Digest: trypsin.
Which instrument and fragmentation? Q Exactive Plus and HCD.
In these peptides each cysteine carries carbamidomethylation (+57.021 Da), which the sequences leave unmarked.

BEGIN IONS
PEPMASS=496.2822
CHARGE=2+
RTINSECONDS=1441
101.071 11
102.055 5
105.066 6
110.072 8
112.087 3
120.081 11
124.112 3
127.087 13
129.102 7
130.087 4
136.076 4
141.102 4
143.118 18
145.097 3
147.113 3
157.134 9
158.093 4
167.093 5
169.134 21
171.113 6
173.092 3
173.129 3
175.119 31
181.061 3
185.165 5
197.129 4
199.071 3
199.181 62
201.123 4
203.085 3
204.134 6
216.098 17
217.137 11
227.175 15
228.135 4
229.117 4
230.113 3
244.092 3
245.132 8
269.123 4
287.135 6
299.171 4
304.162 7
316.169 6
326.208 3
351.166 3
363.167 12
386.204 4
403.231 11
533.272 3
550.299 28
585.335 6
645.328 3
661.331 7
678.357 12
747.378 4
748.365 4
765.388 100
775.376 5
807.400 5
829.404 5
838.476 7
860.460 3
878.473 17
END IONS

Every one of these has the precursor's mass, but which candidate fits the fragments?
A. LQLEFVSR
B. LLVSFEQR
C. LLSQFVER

Which one? C, LLSQFVER.

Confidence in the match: 0.99
Peak identities: 175.119 = y(1) | 304.162 = y(2) | 403.231 = y(3) | 550.299 = y(4) | 678.357 = y(5) | 765.388 = y(6) | 878.473 = y(7) | 227.175 = b(2) | 158.093 = y(1)-17 | 287.135 = y(2)-17 | 386.204 = y(3)-17 | 533.272 = y(4)-17 | 661.331 = y(5)-17 | 747.378 = y(6)-18 | 748.365 = y(6)-17 | 860.460 = y(7)-18 | 199.181 = a(2) | 173.129 = int(LS-28) | 201.123 = int(LS) | 216.098 = int(SQ) | 229.117 = int(VE) | 363.167 = int(SQF) | 101.071 = Q immonium | 102.055 = E immonium | 112.087 = R-17 immonium | 120.081 = F immonium